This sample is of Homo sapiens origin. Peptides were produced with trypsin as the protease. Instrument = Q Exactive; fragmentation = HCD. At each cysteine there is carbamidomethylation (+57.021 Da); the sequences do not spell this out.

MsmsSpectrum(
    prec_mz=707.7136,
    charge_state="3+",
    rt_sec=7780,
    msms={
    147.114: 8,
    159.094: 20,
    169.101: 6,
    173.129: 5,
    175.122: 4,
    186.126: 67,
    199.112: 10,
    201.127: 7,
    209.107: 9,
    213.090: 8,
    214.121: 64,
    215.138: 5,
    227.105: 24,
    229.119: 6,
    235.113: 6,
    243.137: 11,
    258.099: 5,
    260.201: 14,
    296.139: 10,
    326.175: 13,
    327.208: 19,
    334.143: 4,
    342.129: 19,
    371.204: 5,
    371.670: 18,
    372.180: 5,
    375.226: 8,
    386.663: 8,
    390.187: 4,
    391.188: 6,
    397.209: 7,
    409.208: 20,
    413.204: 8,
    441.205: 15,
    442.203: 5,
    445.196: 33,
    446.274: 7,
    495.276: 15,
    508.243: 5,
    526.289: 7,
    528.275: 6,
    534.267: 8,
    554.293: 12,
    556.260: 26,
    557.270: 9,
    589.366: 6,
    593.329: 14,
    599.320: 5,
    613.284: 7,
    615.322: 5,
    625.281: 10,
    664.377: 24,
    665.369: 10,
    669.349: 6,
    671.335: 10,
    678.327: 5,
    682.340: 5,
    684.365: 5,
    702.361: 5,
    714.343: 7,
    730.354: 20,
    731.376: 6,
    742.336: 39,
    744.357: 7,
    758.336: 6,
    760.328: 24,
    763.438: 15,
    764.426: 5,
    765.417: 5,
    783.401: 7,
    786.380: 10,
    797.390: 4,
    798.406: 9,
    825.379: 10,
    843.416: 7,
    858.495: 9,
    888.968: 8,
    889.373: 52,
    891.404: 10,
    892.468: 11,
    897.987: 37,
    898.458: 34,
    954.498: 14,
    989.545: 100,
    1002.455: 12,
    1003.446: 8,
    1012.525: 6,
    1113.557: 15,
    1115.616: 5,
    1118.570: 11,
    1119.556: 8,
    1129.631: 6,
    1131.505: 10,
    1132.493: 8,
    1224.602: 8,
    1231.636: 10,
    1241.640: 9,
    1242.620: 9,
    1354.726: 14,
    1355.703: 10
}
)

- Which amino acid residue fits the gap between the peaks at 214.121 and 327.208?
  That is a gap of 113.087, so it matches leucine or isoleucine (L/I) (residue mass 113.084).

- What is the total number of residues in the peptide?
  Residues: 18.

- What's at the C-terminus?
  K (lysine).

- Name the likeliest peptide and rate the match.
  NVIPDEVLQTLLDHYSHK - very high, 99%

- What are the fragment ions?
  147.114: y1, 186.126: a2, 214.121: b2, 327.208: b3, 371.204: y3, 534.267: y4, 669.349: y11-NH3 2+, 671.335: y5, 783.401: y13-NH3 2+, 888.968: y15-H2O 2+, 954.498: y16 2+, 1012.525: y8, 1113.557: y9, 1224.602: y10-NH3, 1241.640: y10, 1354.726: y11